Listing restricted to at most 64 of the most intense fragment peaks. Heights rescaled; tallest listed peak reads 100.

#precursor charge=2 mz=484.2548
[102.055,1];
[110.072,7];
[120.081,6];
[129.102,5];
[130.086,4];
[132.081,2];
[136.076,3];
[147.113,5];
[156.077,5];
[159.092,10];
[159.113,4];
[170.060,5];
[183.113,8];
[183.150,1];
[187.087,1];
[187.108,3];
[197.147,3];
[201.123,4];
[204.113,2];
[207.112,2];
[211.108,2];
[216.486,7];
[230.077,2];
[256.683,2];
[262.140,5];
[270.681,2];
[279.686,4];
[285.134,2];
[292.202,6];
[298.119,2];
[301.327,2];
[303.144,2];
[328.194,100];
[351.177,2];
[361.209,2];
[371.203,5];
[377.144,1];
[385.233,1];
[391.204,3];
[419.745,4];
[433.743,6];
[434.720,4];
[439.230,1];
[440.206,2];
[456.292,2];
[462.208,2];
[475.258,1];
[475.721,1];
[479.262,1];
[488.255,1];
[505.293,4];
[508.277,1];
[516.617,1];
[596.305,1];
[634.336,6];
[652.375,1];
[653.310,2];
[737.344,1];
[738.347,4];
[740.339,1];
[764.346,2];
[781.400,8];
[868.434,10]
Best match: VSFECRVK
Match confidence: 0.99
Runners-up: none close
Modified residues: none
Molecular formula: C42H70N12O12S
Error: -0.7 ppm
Explained intensity: 21%
Bonds covered: 5 of 7
Taxon: Mus musculus
Neutral mass: 966.495 Da
What each peak is: 102.06 immonium E | 120.08 immonium F | 129.10 y1-H2O | 130.09 y1-NH3 | 147.11 y1 | 159.11 a2 | 187.11 b2 | 391.20 y6(2+) | 434.72 y7(2+) | 505.29 y4 | 634.34 y5 | 781.40 y6 | 868.43 y7

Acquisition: Species: Mus musculus. Sample details: strain: C57BL/10J; extract: SDS lysate, MED FASP LysC and trypsin digest. The proteins had been digested by trypsin. The fragmentation method was HCD, and the measurements were made on Q Exactive HF.